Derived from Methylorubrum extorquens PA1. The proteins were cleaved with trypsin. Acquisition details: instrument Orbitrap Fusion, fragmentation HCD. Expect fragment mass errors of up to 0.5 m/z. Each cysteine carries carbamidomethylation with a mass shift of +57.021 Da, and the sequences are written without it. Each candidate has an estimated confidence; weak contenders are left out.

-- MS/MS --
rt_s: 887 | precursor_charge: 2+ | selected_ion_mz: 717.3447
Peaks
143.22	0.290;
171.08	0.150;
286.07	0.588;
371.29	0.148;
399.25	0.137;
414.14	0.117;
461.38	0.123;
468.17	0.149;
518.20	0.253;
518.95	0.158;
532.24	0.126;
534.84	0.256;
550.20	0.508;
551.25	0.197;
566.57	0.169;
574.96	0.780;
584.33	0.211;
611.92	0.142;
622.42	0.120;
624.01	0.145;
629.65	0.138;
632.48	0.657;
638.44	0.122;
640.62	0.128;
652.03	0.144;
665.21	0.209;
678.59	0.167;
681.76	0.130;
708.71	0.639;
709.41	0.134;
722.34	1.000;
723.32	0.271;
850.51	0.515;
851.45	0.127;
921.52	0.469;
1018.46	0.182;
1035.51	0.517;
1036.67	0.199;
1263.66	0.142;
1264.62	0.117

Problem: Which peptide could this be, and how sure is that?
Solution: AVDLNAKGDQSCR
ID confidence: 99%

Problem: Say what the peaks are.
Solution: 722.34 y6, 574.96 y10²⁺, 632.48 y11²⁺, 708.71 parent-H2O²⁺, 286.07 b3, 1035.51 y9, 850.51 y7, 550.20 y4, 921.52 y8, 143.22 a2, 723.32 y6 13C, 518.20 y9²⁺, 584.33 b6, 665.21 y5, 1036.67 y9 13C, 551.25 y4 13C, 1018.46 y9-NH3, 171.08 b2, 371.29 a4, 1263.66 y11, 399.25 b4, 681.76 y12²⁺, 851.45 y7 13C, 532.24 y4-H2O, 461.38 y8²⁺, 1264.62 y11 13C

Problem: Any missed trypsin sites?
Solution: 1, on the C-terminal side of K7.

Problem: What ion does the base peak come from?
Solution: The peak at m/z 722.34 belongs to y6, i.e. the last 6 residues (GDQSCR), charge 1+.

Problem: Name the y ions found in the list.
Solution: y4, y5, y6, y7, y8, y9, y10, y11 and y12.